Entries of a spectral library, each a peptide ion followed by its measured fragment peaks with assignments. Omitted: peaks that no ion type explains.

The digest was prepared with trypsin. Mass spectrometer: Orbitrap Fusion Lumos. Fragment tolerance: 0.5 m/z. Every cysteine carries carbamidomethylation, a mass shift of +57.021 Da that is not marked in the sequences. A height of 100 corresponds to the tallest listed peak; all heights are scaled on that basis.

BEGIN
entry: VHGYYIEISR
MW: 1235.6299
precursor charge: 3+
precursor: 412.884
"MZ","RA","label"
"504.30","100","y(4)"
"620.32","62","b(5)"
"375.23","56","y(3)"
"457.24","30","b(4)"
"486.27","29","y(4)-H2O"
"175.12","22","y(1)"
"262.19","20","y(2)"
"294.23","16","b(3)"
"733.45","15","b(6)"
"237.14","13","b(2)"
"472.41","12","y(7)++"
"617.41","12","y(5)"
"358.23","11","y(3)-NH3 or b(6)-H2O++"
"245.18","11","y(2)-NH3"
"367.27","9","b(6)++"
"458.36","8","b(4) iso1"
END
Est. probability: 0.99

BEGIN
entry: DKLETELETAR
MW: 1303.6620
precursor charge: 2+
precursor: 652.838
"MZ","RA","label"
"1061.61","100","y(9)"
"948.50","85","y(8)"
"819.47","50","y(7)"
"643.79","34","p-H2O++"
"718.41","18","y(6)"
"595.49","17","y(10)++"
"587.50","15","b(5)"
"226.20","13","b(2)-H2O"
"357.26","12","b(3)"
"589.37","12","y(5)"
"244.19","11","b(2)"
"339.23","10","b(3)-H2O"
"930.44","10","y(8)-H2O or a(8)"
"812.58","10","b(7)-NH3"
"486.32","8","b(4)"
"1043.67","7","y(9)-H2O"
"476.31","5","y(4)"
"572.45","4","y(5)-NH3"
"468.27","4","b(4)-H2O"
"347.29","4","y(3)"
"958.54","4","b(8)"
"569.42","3","b(5)-H2O"
"829.60","3","b(7)"
END
Est. probability: 0.99

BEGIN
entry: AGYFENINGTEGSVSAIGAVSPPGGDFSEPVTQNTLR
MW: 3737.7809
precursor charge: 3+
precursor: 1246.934
"MZ","RA","label"
"858.15","100","y(16)++"
"1714.88","52","y(16)"
"1617.83","29","y(15)"
"928.58","28","y(8)"
"1801.93","28","y(17)"
"1291.73","16","y(11)"
"809.68","10","y(15)++"
"1520.80","10","y(14)"
"1144.68","9","y(10)"
"901.64","7","y(17)++"
"795.42","7","b(7)"
"732.45","7","y(6)"
"1696.91","6","y(16)-H2O"
"1057.63","6","y(9)"
"778.40","5","b(7)-NH3"
"1322.65","5","b(13)-H2O"
"1406.78","5","y(12)"
"1463.76","4","y(13)"
"665.32","4","b(6)-NH3"
"909.43","4","b(8)"
"1901.03","4","y(18)"
"1421.78","4","b(14)-H2O"
"682.41","3","b(6)"
"767.46","3","a(7)"
"1597.78","3","b(16)"
"1067.64","3","b(10)"
"1178.59","3","b(11)-H2O"
"1784.00","3","y(17)-H2O"
"568.23","3","b(5)"
"892.46","3","b(8)-NH3"
"813.44","3","y(7)-H2O"
"1508.73","3","b(15)-H2O"
"503.38","2","y(4)"
"1050.56","2","b(10)-NH3"
"1340.67","2","b(13)"
"1196.64","2","b(11)"
"631.39","2","y(5)"
"949.54","2","b(9)-NH3"
"1126.74","2","y(10)-H2O"
"1236.57","2","b(12)-NH3"
"1526.76","2","b(15)"
END
Est. probability: 0.99

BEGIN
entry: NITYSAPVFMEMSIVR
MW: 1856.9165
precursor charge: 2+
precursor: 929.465
"MZ","RA","label"
"1208.67","100","y(10)"
"1366.74","41","y(12)"
"1630.89","28","y(14)"
"1529.82","27","y(13)"
"1279.71","26","y(11)"
"1012.57","12","y(8)"
"865.46","9","y(7)"
"200.14","9","a(2)"
"734.46","8","y(6)"
"311.20","8","b(3)-H2O"
"228.14","5","b(2)"
"329.23","4","b(3)"
"1111.63","4","y(9)"
"1190.60","4","y(10)-H2O"
"632.43","4","b(6)-H2O"
END
Est. probability: 0.99